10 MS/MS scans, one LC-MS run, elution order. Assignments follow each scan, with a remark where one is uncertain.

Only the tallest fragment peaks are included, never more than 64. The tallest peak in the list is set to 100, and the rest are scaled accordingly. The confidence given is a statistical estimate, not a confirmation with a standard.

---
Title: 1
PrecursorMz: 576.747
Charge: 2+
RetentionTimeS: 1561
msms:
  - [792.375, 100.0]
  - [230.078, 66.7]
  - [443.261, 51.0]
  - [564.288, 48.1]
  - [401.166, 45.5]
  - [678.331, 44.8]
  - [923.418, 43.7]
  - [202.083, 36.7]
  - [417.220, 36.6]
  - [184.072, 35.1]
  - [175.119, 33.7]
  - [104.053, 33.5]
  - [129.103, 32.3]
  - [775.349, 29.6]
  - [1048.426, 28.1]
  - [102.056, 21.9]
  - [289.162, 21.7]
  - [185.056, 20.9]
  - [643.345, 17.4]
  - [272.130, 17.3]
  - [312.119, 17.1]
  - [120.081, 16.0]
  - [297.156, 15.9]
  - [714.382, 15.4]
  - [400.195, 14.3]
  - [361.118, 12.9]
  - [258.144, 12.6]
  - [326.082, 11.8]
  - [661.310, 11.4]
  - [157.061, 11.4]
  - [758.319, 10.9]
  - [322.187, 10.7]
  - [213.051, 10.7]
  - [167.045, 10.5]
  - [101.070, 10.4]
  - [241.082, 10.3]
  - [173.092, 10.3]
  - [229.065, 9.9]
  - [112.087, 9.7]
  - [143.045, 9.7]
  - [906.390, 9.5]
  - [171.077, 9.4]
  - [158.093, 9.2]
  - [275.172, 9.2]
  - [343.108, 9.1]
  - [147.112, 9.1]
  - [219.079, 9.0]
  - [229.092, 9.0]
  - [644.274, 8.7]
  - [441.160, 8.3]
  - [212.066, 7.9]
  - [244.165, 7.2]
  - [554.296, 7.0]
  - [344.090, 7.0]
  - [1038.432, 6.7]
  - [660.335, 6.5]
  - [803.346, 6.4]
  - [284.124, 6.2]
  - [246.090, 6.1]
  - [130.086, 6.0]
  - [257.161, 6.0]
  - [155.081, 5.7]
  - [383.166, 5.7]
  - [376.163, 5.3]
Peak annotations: y1 +R 175.119; y2 +N 289.162; y3 +Q 417.220; y4 +F 564.288; y5 +N 678.331; y6 +N 792.375; y7 +M 923.418; b2 +ND 230.078; b3 +M 361.118; y1-NH3 158.093; y3-NH3 400.195; y5-NH3 661.310; y6-NH3 775.349; y7-NH3 906.390; b2-H2O 212.066; b2-NH3 213.051; b3-H2O 343.108; b3-NH3 344.090; a2 202.083; internal-NN 229.092; internal-MN 246.090; internal-NNF 376.163; imm Q 101.070; imm M 104.053; imm R-NH3 112.087; imm F 120.081
Assignment: NDMNNFQNR
Estimated confidence: 0.99
Theoretical neutral mass: 1151.4778 Da; Observed mass: 1151.479 Da

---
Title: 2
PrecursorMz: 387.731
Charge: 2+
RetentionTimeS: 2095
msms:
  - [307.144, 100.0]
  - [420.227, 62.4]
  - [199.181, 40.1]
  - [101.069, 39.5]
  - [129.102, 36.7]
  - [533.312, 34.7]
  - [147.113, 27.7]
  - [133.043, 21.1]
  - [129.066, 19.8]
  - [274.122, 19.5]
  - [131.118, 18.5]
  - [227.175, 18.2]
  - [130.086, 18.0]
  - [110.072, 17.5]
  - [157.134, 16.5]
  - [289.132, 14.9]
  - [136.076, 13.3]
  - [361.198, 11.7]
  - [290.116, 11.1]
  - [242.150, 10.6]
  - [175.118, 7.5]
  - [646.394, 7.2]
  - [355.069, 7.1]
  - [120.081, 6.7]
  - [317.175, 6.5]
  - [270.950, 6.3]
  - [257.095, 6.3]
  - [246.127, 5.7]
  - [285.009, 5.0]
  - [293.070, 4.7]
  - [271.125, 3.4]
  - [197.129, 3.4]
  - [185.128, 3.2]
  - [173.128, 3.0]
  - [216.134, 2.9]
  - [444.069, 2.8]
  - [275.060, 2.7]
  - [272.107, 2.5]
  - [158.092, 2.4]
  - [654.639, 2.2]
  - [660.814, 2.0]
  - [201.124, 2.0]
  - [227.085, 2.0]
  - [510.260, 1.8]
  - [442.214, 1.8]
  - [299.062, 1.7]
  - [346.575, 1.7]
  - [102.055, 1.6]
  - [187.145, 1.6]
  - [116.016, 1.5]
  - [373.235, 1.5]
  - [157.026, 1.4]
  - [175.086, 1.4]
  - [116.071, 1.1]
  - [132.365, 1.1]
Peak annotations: y1 +K 147.113; y2 +C[+57.0215] 307.144; y3 +L 420.227; y4 +I 533.312; y5 +L 646.394; b2 +GA 129.066; b3 +L 242.150; y1-H2O 129.102; y1-NH3 130.086; y2-H2O 289.132; y2-NH3 290.116; internal-AL-CO 157.134; internal-AL 185.128; internal-LI-CO 199.181; internal-LI 227.175; internal-LC[+57.0215]-CO 246.127; internal-LC[+57.0215] 274.122; imm C(cam) 133.043
Assignment: GALILC[+57.0215]K
Estimated confidence: 0.99
Theoretical neutral mass: 773.4469 Da; Observed mass: 773.447 Da

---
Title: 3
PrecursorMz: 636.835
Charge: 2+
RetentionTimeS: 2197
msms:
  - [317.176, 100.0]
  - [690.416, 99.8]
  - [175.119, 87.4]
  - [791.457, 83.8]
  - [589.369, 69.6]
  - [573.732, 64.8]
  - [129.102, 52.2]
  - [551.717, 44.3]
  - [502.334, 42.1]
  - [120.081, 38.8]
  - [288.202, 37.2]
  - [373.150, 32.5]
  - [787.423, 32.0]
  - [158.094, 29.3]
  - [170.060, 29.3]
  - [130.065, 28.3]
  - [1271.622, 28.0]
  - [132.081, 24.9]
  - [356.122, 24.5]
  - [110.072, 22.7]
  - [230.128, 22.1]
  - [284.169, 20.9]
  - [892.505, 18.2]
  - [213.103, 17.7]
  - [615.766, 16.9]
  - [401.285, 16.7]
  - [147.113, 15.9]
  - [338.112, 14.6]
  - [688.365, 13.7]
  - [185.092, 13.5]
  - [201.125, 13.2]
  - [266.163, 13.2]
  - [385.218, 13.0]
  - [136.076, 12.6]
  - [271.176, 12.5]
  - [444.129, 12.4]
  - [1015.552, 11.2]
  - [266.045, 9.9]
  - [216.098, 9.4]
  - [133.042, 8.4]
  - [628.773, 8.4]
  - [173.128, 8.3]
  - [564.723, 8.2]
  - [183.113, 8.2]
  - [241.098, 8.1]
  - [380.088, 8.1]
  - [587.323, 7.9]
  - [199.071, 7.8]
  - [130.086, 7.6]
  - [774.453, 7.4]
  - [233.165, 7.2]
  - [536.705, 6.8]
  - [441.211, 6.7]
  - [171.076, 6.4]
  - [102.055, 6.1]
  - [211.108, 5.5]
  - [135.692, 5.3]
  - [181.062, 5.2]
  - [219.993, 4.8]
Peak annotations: y1 +K 147.113; y2 +H 284.169; y3 +T 385.218; y5 +TT 587.323; y6 +T 688.365; y7 +V 787.423; y9 +DI 1015.552; b3 +WAD 373.150; y1-H2O 129.102; y1-NH3 130.086; y2-H2O 266.163; a2 230.128; imm H 110.072
Assignment: WADIVTTTTHK
Estimated confidence: 0.90
Theoretical neutral mass: 1271.6510 Da; Observed mass: 1271.655 Da

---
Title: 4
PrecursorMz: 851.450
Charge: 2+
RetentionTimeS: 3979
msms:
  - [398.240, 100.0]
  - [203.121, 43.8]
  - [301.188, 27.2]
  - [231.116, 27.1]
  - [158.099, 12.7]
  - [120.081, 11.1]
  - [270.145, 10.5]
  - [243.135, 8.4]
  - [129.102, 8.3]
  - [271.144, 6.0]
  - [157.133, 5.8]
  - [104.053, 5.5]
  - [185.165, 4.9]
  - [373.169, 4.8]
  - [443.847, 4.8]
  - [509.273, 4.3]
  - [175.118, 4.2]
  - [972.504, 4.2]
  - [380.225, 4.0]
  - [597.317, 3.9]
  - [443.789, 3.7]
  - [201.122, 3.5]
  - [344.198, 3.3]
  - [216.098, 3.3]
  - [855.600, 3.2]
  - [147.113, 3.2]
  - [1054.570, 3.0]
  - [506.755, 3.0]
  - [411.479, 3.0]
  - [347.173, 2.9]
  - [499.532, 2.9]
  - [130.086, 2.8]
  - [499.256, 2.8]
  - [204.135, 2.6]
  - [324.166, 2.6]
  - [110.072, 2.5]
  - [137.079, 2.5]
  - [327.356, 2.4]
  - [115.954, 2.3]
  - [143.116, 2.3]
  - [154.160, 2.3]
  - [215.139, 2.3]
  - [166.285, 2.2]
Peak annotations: y1 +K 147.113; y2 +G 204.135; y3 +P 301.188; y4 +P 398.240; y9 972.504; b2 +MV 231.116; b3 +L 344.198; y1-H2O 129.102; y1-NH3 130.086; y5-NH3 509.273; a2 203.121; internal-LE-CO 215.139; internal-LE 243.135; internal-FAQ 347.173; internal-SGID 373.169; imm M 104.053; imm F 120.081
Assignment: MVLESGIDIFAQPPGK
Estimated confidence: 0.90
Theoretical neutral mass: 1700.8807 Da; Observed mass: 1700.885 Da

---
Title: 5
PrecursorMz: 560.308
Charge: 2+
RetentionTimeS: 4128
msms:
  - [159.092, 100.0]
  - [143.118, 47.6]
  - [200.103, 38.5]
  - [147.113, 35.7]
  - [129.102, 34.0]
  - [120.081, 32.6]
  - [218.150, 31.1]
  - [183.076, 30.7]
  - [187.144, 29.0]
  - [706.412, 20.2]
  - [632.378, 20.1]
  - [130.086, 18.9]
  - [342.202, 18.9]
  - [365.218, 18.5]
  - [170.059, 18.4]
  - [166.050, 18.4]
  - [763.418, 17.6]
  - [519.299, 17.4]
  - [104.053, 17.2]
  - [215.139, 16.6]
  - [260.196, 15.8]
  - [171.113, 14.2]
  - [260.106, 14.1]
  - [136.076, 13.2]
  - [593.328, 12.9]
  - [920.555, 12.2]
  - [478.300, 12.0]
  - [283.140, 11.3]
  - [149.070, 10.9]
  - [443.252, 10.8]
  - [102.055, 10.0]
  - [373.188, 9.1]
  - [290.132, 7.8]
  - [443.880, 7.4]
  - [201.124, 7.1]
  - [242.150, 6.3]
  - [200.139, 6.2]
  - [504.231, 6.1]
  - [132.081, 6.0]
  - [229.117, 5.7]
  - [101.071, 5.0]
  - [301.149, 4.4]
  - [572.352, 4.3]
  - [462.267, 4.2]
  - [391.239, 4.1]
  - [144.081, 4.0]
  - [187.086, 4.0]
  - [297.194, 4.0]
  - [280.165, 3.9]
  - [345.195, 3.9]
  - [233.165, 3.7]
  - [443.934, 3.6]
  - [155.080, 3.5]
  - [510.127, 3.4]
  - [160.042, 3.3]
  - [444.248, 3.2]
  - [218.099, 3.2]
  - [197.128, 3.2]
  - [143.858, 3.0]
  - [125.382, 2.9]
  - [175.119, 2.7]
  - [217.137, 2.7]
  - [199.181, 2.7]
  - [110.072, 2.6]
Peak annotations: y1 +K 147.113; y2 +L 260.196; y3 +M 391.239; y4 +A 462.267; y5 +G 519.299; y6 +L 632.378; y7 +M 763.418; b2 +AV 171.113; y1-H2O 129.102; y1-NH3 130.086; a2 143.118; internal-LGA 242.150; internal-GAM 260.106; internal-MLGA 373.188; imm M 104.053; imm W 159.092
Assignment: AVWMLGAMLK
Estimated confidence: 0.99
Theoretical neutral mass: 1118.5980 Da; Observed mass: 1118.601 Da
Further peaks fit a co-eluting peptide: AQTLLDLFAK, 2+, precursor 560.33. Ions: b2 200.103; y2 218.150; b3 301.149; y3 365.218; y4 478.300; y5 593.328; y6 706.412

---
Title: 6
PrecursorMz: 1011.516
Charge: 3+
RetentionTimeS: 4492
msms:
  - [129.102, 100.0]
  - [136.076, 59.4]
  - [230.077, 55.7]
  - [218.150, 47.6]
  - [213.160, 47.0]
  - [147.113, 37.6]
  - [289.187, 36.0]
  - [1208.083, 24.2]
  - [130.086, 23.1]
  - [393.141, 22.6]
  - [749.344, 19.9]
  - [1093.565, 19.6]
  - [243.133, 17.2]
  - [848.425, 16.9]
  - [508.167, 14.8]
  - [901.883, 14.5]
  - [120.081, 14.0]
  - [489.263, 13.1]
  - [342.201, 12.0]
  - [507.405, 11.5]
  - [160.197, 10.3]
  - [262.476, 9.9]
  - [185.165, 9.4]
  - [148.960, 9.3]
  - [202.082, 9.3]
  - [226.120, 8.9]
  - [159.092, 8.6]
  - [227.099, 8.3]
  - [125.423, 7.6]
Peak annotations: y1 +K 147.113; y2 +A 218.150; y3 +A 289.187; y5 +AE 489.263; b2 +ND 230.077; b3 +Y 393.141; b4 +D 508.167; b6 +KL 749.344; y1-H2O 129.102; y1-NH3 130.086; a2 202.082; internal-LV-CO 185.165; internal-LV 213.160; internal-LE 243.133; internal-VLE 342.201; imm Y 136.076; imm W 159.092
Assignment: NDYDKLVLEIWTDGTVRPEDALAEAAK
Estimated confidence: 0.90
Theoretical neutral mass: 3031.5138 Da; Observed mass: 3031.526 Da

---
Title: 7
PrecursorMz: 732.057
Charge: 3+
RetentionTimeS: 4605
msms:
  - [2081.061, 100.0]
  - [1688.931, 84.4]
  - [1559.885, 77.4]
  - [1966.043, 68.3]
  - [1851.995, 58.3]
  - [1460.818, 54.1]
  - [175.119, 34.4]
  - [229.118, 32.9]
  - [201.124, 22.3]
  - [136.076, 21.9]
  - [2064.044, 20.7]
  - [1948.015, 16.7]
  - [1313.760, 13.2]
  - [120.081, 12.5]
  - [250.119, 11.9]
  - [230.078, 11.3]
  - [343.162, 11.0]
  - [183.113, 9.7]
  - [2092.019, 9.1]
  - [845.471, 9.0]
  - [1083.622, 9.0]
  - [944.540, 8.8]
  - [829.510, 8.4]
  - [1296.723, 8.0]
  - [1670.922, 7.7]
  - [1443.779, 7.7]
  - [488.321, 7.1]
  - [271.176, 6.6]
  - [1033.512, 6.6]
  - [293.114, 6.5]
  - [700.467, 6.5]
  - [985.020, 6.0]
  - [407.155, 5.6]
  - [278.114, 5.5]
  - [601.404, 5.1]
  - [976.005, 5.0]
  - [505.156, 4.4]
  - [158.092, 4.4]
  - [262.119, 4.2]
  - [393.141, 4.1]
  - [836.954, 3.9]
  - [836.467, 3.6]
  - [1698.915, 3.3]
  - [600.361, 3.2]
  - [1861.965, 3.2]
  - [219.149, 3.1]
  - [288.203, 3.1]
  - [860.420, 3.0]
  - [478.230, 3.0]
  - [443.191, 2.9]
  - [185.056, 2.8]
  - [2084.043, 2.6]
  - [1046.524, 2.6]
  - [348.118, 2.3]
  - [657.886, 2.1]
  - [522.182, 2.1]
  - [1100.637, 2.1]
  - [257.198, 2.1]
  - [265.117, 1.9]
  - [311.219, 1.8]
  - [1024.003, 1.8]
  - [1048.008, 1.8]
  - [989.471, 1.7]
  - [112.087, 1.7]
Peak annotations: y1 +R 175.119; y2 +L 288.203; y4 +SL 488.321; y5 +I 601.404; y6 +V 700.467; y7 +E 829.510; y8 +D 944.540; y9 +R 1100.637; y10 2+ +V 600.361; y11 +N 1313.760; y12 +F 1460.818; y13 +V 1559.885; y14 +E 1688.931; y15 +Y 1851.995; y16 +N 1966.043; y17 +D 2081.061; b2 +ID 229.118; b3 +N 343.162; y1-NH3 158.092; y2-NH3 271.176; y9-NH3 1083.622; y11-NH3 1296.723; y12-NH3 1443.779; y14-H2O 1670.922; y14-NH3 2+ 836.467; y16-H2O 1948.015; y17-NH3 2064.044; a2 201.124; internal-DN 230.078; internal-NY-CO 250.119; internal-FN 262.119; internal-YE-CO 265.117; internal-NY 278.114; internal-YE 293.114; internal-DNY 393.141; internal-NYE 407.155; internal-DNYE 522.182; imm R-NH3 112.087; imm F 120.081; imm Y 136.076
Assignment: IDNYEVFNVRDEVISLLR
Estimated confidence: 0.99
Theoretical neutral mass: 2193.1430 Da; Observed mass: 2193.149 Da

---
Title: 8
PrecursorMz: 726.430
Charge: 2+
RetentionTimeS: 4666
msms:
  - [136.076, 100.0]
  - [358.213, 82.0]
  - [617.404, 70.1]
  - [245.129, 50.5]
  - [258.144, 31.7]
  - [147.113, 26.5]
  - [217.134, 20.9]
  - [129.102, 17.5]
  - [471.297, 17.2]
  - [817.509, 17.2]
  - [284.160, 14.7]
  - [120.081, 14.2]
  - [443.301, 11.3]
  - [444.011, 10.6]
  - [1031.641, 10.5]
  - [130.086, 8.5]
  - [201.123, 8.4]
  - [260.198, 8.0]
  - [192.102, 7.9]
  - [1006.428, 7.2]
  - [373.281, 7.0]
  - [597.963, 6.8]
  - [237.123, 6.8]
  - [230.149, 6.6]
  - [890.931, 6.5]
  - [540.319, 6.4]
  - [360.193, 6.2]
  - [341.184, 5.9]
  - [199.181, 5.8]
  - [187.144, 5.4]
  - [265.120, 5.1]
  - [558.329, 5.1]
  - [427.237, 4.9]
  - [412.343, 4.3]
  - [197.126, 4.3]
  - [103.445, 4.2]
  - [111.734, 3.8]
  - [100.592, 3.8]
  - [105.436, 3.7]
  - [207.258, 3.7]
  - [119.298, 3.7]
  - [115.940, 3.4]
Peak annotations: y1 +K 147.113; y2 +I 260.198; y3 +L 373.281; y5 +PF 617.404; y7 +SL 817.509; y9 +TL 1031.641; b3 +SGI 258.144; y1-H2O 129.102; y1-NH3 130.086; a3 230.149; internal-LS 201.123; internal-PF-CO 217.134; internal-YT-CO 237.123; internal-PF 245.129; internal-YT 265.120; internal-LPF 358.213; internal-LPFL 471.297; imm F 120.081; imm Y 136.076
Assignment: SGIYTLSLPFLIK
Estimated confidence: 0.99
Theoretical neutral mass: 1450.8436 Da; Observed mass: 1450.845 Da

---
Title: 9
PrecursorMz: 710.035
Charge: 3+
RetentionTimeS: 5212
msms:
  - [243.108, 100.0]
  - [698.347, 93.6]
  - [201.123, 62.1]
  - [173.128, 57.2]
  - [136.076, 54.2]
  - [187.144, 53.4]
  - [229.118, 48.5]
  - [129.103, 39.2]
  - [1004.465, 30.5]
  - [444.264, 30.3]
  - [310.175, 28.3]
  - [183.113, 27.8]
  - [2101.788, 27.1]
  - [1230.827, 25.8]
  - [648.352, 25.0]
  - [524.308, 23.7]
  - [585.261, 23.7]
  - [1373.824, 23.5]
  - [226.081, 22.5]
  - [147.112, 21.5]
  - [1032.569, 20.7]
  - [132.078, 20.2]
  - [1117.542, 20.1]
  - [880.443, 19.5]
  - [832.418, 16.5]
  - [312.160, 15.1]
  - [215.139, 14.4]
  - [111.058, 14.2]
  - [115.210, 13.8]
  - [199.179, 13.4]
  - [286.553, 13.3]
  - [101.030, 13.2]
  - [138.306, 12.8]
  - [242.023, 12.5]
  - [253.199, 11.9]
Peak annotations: y1 +K 147.112; y2 +Y 310.175; y4 +TL 524.308; y8 1004.465; y9 +I 1117.542; b2 +NQ 243.108; b5 +VEN 585.261; b6 +I 698.347; y1-H2O 129.103; b2-NH3 226.081; b8-H2O 880.443; internal-IS-CO 173.128; internal-IS-H2O 183.113; internal-TL-CO 187.144; internal-IS 201.123; internal-TL 215.139; internal-VE 229.118; imm Y 136.076
Assignment: NQVENIISLIDSYDTLYK
Estimated confidence: 0.90
Theoretical neutral mass: 2127.0736 Da; Observed mass: 2127.083 Da

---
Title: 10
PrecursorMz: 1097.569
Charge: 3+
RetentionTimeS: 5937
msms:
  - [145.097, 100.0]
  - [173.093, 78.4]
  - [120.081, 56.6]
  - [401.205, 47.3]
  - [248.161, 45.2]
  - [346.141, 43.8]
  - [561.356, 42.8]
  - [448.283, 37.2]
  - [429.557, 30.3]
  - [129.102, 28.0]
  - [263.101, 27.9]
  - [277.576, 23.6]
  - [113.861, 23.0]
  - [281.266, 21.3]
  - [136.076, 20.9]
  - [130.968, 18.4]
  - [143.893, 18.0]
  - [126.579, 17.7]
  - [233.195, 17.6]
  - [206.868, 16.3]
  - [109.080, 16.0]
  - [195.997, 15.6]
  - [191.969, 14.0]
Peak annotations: y2 +TK 248.161; y4 +TV 448.283; y5 +L 561.356; b2 +TA 173.093; b4 +LD 401.205; y1-H2O 129.102; a2 145.097; internal-DF 263.101; imm F 120.081; imm Y 136.076
Assignment: TALDFTESAYSILLDDRQFLEMAVLTVTK
Estimated confidence: 0.60
Not ruled out: another sequence or form, 0.40
Observed mass: 3289.685 Da

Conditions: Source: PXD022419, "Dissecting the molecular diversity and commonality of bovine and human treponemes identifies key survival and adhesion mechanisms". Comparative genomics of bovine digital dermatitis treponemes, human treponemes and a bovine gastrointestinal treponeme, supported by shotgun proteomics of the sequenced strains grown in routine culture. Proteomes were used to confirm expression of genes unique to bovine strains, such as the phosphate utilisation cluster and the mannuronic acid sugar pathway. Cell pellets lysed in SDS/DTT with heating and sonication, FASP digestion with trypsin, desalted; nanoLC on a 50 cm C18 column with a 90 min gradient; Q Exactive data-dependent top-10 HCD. Sample details: material: cell pellet. Digestion protease: trypsin. Instrument of acquisition: Q Exactive.